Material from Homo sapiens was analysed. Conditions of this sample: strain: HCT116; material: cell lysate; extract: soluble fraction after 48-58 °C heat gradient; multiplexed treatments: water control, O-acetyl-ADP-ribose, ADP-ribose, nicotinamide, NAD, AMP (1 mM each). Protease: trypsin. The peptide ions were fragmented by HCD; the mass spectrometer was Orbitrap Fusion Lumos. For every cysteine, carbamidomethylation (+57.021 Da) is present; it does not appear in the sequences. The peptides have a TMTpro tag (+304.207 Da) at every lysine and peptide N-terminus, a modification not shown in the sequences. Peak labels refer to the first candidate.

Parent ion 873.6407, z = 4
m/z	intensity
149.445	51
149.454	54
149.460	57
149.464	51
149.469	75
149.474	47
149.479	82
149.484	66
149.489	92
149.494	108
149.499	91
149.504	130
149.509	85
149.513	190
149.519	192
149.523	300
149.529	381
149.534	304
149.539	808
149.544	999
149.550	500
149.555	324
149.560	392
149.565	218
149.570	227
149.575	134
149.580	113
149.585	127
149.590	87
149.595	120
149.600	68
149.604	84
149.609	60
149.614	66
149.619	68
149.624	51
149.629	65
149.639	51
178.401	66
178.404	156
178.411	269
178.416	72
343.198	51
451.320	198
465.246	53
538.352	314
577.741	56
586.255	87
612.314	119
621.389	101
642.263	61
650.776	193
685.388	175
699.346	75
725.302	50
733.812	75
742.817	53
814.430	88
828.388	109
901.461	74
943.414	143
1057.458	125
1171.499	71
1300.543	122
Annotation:
451.32: y1
538.35: y2
685.39: y3
343.20: y3^2
814.43: y4
901.46: y5
465.25: b1
612.31: b2
699.35: b3
828.39: b4
943.41: b5
1057.46: b6
1171.50: b7
1300.54: b8
621.39: y3-64
Likeliest peptide: CFSEDNNETTM(+15.99)LIQDDENNSEM(+15.99)SK - secure, 99%
Mods: oxidation on M11 and oxidation on M22; Molecular formula: C128[13C]14H225N33[15N]4O58S3; Calculated mass: 3490.5307 Da; Explained intensity: 18%; Bonds covered: 13 of 23; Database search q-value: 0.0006; Taxon: Homo sapiens; Stretches of unproven order: T9-N19